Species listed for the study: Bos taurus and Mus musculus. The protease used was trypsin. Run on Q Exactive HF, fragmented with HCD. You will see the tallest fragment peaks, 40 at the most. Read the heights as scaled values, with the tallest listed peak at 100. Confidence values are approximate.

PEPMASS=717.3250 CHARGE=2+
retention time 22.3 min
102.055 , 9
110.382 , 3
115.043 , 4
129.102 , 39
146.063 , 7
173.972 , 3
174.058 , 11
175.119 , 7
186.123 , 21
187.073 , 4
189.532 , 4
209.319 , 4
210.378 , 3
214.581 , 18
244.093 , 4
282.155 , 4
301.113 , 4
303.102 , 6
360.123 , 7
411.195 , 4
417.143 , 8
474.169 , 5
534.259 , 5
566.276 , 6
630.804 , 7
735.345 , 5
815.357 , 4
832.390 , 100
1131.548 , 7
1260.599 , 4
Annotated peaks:
Imm-E: 102.06
a1: 146.06
b1: 174.06
y1: 175.12
internal GK: 186.12
internal EG: 187.07
internal EGG: 244.09
internal EGGG: 301.11
b2: 303.10
b3: 360.12
b4: 417.14
b5: 474.17
y5: 534.26
y12++: 566.28
y13++: 630.80
y7: 735.35
y8-NH3: 815.36
y8: 832.39
y12: 1131.55
y13: 1260.60
Proposed sequence: (ac)-MEGGGKPNSASNSR
Posterior probability: 99%
Other candidates: nothing close
Calculated mass: 1432.6365 Da
Precursor error: -0.7 ppm
Intensity explained: 73%
Bonds covered: 9 of 13
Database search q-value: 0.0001
Species: Mus musculus